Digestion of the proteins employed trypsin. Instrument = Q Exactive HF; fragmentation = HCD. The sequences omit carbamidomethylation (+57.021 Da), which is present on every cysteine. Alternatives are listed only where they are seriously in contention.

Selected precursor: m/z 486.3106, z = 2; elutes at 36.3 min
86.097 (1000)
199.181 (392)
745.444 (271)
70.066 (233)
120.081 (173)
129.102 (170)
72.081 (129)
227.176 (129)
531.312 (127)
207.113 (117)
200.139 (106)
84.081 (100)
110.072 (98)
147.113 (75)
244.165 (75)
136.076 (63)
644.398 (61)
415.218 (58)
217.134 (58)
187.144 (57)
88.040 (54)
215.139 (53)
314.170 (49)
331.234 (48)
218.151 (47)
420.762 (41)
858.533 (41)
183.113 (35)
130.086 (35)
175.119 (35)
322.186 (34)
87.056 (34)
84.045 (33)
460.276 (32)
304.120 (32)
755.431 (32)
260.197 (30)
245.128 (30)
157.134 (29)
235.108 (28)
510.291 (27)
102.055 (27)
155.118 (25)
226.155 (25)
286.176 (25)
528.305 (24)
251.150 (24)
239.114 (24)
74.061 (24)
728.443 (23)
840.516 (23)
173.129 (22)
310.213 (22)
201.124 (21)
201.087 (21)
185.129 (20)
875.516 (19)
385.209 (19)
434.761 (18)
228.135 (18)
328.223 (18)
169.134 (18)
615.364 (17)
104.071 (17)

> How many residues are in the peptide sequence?
Its length is 9 residues.

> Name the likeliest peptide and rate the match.
LLTIAELAK
Confidence: 99%

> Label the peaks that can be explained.
ion	m/z
L/I immonium	86.097
a2+	199.181
y7+	745.444
y1-H2O+	129.102
b2+	227.176
y5+	531.312
y2-H2O+	200.139
K-NH3 immonium	84.081
y1+	147.113
y6+	644.398
int. TIAE	415.218
int. LT-CO	187.144
int. LT	215.139
int. IAE	314.170
y3+	331.234
y2+	218.151
y8-H2O++	420.762
y8+	858.533
y1-NH3+	130.086
E-H2O immonium	84.045
y4+	460.276
int. IA-CO	157.134
E immonium	102.055
int. TIA	286.176
T immonium	74.061
y8-H2O+	840.516
b3-H2O+	310.213
y2-NH3+	201.124
int. AE	201.087
int. IA	185.129
int. AELA	385.209
b3+	328.223